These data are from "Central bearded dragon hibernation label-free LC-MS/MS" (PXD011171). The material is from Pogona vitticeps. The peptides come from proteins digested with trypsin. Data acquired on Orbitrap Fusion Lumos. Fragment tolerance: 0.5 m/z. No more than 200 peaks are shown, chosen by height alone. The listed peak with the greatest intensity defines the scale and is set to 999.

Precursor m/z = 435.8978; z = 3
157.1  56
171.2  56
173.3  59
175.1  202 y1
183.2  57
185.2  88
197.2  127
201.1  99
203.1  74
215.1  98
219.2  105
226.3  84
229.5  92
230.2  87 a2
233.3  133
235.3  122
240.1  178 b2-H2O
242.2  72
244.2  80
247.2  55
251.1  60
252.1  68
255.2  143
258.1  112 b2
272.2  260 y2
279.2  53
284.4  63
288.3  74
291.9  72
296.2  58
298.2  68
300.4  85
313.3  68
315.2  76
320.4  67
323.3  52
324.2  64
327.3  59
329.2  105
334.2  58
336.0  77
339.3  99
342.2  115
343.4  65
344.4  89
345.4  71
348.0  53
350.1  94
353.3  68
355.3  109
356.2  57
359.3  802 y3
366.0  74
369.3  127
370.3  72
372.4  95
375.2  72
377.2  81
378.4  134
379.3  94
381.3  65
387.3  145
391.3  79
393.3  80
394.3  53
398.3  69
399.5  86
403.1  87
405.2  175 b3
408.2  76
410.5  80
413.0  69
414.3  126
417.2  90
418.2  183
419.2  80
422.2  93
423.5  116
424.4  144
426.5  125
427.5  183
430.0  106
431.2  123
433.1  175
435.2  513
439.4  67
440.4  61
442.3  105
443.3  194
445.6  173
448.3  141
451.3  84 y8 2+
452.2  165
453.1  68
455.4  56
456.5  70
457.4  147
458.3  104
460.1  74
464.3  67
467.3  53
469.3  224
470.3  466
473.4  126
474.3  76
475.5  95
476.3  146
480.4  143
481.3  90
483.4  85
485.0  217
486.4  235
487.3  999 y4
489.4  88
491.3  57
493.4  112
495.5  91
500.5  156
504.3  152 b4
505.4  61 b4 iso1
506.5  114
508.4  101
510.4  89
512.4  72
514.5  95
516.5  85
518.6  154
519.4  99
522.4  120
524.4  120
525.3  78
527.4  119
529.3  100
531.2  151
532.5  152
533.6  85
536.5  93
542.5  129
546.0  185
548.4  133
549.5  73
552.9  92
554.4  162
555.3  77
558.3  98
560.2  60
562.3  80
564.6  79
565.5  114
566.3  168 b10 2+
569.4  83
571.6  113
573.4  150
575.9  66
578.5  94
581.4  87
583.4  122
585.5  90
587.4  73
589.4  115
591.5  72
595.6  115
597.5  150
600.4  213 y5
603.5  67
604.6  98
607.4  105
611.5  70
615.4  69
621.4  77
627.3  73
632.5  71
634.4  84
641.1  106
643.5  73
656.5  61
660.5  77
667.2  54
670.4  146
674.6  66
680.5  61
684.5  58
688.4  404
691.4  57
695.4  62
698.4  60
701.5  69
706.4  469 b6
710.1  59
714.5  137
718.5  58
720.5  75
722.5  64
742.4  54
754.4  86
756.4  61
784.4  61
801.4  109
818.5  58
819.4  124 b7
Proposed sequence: EKFVSDLQSPR [almost certain, 99%]
Modifications: none
Calculated mass: 1304.6725 Da
Precursor mass error: -0.7 ppm
Matched intensity: 18%
Bonds covered: 8 of 10
Protein match: PDZ and LIM domain protein 7 isoform X8 (PDLIM7, A0ABM5FKW6)
Residues: 254-264
Stretches of unproven order: E1-K2, S5-D6